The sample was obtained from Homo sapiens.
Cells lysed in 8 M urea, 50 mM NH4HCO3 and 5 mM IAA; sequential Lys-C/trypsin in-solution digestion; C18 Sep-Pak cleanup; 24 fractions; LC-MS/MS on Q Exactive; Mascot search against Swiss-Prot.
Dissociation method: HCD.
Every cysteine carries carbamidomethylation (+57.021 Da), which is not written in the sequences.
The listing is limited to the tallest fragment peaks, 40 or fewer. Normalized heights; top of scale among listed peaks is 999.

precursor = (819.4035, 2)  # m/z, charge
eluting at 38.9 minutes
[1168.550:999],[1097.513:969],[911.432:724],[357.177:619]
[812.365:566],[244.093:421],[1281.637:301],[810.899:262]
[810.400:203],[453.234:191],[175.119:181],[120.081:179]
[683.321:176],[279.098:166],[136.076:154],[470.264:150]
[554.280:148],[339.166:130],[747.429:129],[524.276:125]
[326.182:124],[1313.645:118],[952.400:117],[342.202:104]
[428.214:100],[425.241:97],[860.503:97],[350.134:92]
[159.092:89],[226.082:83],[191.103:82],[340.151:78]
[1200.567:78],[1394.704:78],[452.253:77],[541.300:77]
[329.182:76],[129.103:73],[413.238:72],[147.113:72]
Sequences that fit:
1) QDLLAWVEENQHR (0.99)
Precursor mass error: -2.0 ppm
From protein: Plectin (PLEC, Q15149)
Location: 663-675
Protein's organism: Homo sapiens
Measured neutral mass: 1636.792 Da
Residues the ladder does not order: Q1-D2, N10-H12
Ion assignments:
159.092 → Imm-W
175.119 → y1
226.082 → b2-H2O
244.093 → b2
329.182 → a3
339.166 → b3-H2O
340.151 → b3-NH3
342.202 → int. DLL
357.177 → b3
413.238 → int. DLLA
452.253 → b4-H2O
453.234 → b4-NH3
470.264 → b4
524.276 → b5-NH3
541.300 → b5
554.280 → y4
683.321 → y5
810.400 → precursor-H2O^2+
810.899 → precursor-NH3^2+
812.365 → y6
911.432 → y7
1097.513 → y8
1168.550 → y9
1281.637 → y10
1394.704 → y11